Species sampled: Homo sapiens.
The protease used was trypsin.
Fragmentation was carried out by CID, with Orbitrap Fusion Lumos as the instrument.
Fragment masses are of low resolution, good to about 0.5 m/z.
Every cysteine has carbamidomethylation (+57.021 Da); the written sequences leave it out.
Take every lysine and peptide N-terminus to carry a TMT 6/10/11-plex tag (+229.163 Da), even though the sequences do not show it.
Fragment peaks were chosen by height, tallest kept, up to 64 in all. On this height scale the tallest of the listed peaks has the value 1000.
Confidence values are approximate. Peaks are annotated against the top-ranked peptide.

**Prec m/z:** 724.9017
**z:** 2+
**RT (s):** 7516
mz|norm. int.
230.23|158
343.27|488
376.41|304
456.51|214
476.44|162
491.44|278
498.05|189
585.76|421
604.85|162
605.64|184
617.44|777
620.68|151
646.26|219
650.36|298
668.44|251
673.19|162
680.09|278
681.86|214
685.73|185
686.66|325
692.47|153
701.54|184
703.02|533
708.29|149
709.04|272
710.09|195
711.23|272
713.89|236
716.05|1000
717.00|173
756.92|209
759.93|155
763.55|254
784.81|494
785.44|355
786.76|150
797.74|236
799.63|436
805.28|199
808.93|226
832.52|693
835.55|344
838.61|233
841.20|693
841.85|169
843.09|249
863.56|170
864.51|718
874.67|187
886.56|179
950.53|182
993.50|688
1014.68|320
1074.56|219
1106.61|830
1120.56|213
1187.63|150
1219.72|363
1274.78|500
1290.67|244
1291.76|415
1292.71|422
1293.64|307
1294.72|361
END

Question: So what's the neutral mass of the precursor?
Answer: Take the m/z, subtract 1.00728, multiply what remains by 2, and you get 1447.789 Da.

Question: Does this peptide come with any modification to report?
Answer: No modifications to list.

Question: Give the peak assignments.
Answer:
650.36  y5+
763.55  y6+
864.51  y7+
993.50  y8+
1106.61  y9+
343.27  b1+
456.51  b2+
686.66  b4+
799.63  b5+
886.56  b6+
1014.68  b7+
1274.78  b9+
668.44  b4-H2O+
716.05  precursor-H2O++

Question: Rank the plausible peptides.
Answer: LLETLSQMER, almost certain

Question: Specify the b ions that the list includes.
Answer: b1, b2, b4, b5, b6, b7 and b9.

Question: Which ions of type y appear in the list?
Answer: y5, y6, y7, y8 and y9.

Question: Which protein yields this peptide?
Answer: Two pore channel protein 1 (TPCN1, Q9ULQ1), residues 740 to 749.

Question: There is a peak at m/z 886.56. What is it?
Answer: You are looking at b6+ at m/z 886.56, which corresponds to the first 6 residues (LLETLS), charge 1+.